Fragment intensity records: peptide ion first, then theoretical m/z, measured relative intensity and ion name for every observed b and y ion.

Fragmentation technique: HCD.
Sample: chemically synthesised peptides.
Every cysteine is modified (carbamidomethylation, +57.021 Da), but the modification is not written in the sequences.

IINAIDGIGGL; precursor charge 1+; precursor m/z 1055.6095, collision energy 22
"246.1448","10"(y3) "341.2183","30"(b3) "412.2554","320"(b4) "416.2504","20"(y5) "525.3395","250"(b5) "531.2773","170"(y6) "640.3665","280"(b6) "644.3614","100"(y7) "697.3879","649"(b7) "715.3985","60"(y8)
"810.4720","999"(b8) "829.4414","120"(y9) "867.4935","290"(b9) "924.5149","180"(b10)

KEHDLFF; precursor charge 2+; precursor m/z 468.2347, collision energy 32
"166.0863","999"(y1) "255.6190","120"(b4++) "258.1448","100"(b2) "312.1610","170"(b5++) "313.1547","380"(y2) "385.6952","130"(b6++) "395.2037","90"(b3) "510.2307","470"(b4) "623.3148","719"(b5) "770.3832","230"(b6)

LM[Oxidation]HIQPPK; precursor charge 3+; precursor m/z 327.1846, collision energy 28
"147.1128","170"(y1) "171.1128","40"(y3++) "199.5965","20"(b3++) "244.1656","649"(y2) "261.1267","20"(b2) "320.1678","90"(b5++) "341.2183","999"(y3) "360.2136","180"(y6++) "368.6942","20"(b6++) "398.1856","450"(b3)
"433.7313","160"(y7++) "469.2769","40"(y4) "511.2697","100"(b4) "582.3610","120"(y5) "639.3283","110"(b5) "719.4199","40"(y6)

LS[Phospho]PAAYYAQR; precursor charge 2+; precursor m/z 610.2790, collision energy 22
"175.1190","60"(y1) "281.0897","360"(b2) "303.1775","30"(y2) "374.2146","120"(y3) "449.1796","90"(b4) "470.2378","999"(y8++) "520.2167","80"(b5) "537.2780","280"(y4) "700.3413","470"(y5) "771.3784","320"(y6)
"842.4155","150"(y7) "939.4683","440"(y8)

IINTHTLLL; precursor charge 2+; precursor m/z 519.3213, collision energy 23
"132.1019","509"(y1) "227.1754","460"(b2) "245.1860","490"(y2) "340.6899","30"(b6++) "341.2183","30"(b3) "397.2320","260"(b7++) "453.7740","320"(b8++) "459.3177","10"(y4) "462.7793","40"(y8++) "579.3250","40"(b5)
"596.3766","40"(y5) "680.3726","310"(b6) "697.4243","50"(y6) "793.4567","999"(b7) "811.4672","739"(y7) "906.5407","599"(b8) "924.5513","140"(y8)

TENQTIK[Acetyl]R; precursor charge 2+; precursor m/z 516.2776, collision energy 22
"175.1190","220"(y1) "231.0975","719"(b2) "344.2110","10"(y5++) "345.1405","130"(b3) "345.2245","260"(y2) "401.2325","509"(y6++) "458.3085","240"(y3) "465.7538","90"(y7++) "473.1991","170"(b4) "559.3562","549"(y4)
"574.2467","90"(b5) "687.4148","230"(y5) "801.4577","999"(y6) "857.4363","80"(b7) "930.5003","10"(y7)

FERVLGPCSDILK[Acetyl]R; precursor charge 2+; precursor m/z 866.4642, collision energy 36
"175.1190","579"(y1) "277.1183","220"(b2) "345.2245","90"(y2) "433.2194","250"(b3) "458.3085","80"(y3) "515.7711","20"(y8++) "532.2878","80"(b4) "571.3926","799"(y4) "581.2715","70"(b10++) "645.3719","170"(b5)
"686.4196","20"(y5) "702.3933","120"(b6) "728.4086","320"(y12++) "773.4516","90"(y6) "933.4822","40"(y7) "1030.5350","250"(y8) "1087.5564","709"(y9) "1161.5358","999"(b10) "1200.6405","450"(y10) "1274.6198","160"(b11)
"1299.7090","250"(y11) "1387.7039","110"(b12) "1557.8093","110"(b13)

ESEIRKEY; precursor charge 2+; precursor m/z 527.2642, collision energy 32
"182.0812","555"(y1) "217.0819","200"(b2) "311.1237","22"(y2) "346.1245","67"(b3) "354.7056","155"(y5++) "372.2060","133"(b6++) "419.2269","333"(y6++) "436.7273","999"(b7++) "439.2187","133"(y3) "462.7429","755"(y7++)
"595.3198","488"(y4) "615.3097","89"(b5) "708.4039","577"(y5) "743.4046","311"(b6) "837.4465","666"(y6) "872.4472","377"(b7) "924.4785","444"(y7)

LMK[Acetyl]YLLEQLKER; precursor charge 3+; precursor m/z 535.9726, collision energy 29
"175.1190","30"(y1) "245.1318","70"(b2) "304.1616","40"(y2) "337.2032","20"(y5++) "401.7245","40"(y6++) "415.2374","140"(b3) "432.2565","70"(y3) "458.2665","120"(y7++) "514.8086","190"(y8++) "545.3406","70"(y4)
"578.3007","40"(b4) "587.8307","20"(b9++) "596.3402","579"(y9++) "673.3992","100"(y5) "681.3930","999"(y10++) "691.3848","40"(b5) "746.9133","420"(y11++) "802.4418","140"(y6) "804.4688","20"(b6) "915.5258","140"(y7)
"1028.6099","100"(y8) "1191.6732","50"(y9)

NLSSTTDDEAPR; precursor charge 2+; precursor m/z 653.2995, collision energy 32
"175.1190","30"(y1) "228.1343","659"(b2) "272.1717","140"(y2) "315.1663","110"(b3) "343.2088","150"(y3) "472.2514","220"(y4) "587.2784","200"(y5) "596.2780","20"(y11++) "702.3053","140"(y6) "803.3530","240"(y7)
"904.4007","220"(y8) "991.4327","420"(y9) "1034.4272","10"(b10) "1078.4647","999"(y10)

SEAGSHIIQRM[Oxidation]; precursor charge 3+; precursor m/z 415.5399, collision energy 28
"166.0532","130"(y1) "217.0819","390"(b2) "322.1544","40"(y2) "407.2236","200"(y6++) "450.2129","120"(y3) "450.7396","110"(y7++) "479.2504","280"(y8++) "514.7689","999"(y9++) "563.2970","280"(y4) "579.2902","90"(y10++)
"676.3810","180"(y5)

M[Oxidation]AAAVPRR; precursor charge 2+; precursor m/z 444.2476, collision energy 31
"175.1190","999"(y1) "219.0798","410"(b2) "290.1169","140"(b3) "335.2114","250"(y6++) "361.1540","110"(b4) "370.7299","130"(y7++) "428.2728","639"(y3) "527.3412","130"(y4) "598.3784","290"(y5) "669.4155","340"(y6)

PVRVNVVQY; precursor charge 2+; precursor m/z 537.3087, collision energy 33
"182.0812","390"(y1) "197.1284","30"(b2) "283.6741","110"(b5++) "310.1397","140"(y2) "333.2083","270"(b6++) "353.2296","40"(b3) "382.7425","80"(b7++) "446.7718","30"(b8++) "566.3409","280"(b5) "665.4093","999"(b6)
"764.4777","869"(b7) "877.4890","40"(y7) "892.5363","210"(b8)

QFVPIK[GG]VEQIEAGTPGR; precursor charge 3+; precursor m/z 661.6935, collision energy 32
"165.1002","10"(y3++) "175.1190","60"(y1) "276.1343","380"(b2) "329.1932","360"(y3) "375.2027","360"(b3) "430.2408","80"(y4) "472.2554","20"(b4) "487.2623","480"(y5) "558.2994","739"(y6) "585.3395","40"(b5)
"687.3420","999"(y7) "699.8704","120"(y12++) "713.3904","10"(b11++) "756.4125","50"(y13++) "800.4261","430"(y8) "804.9388","470"(y14++) "854.4730","80"(y15++) "928.4847","250"(y9) "1055.5884","10"(b8) "1057.5272","380"(y10)
"1156.5957","310"(y11) "1183.6470","10"(b9) "1398.7335","110"(y12) "1511.8176","10"(y13)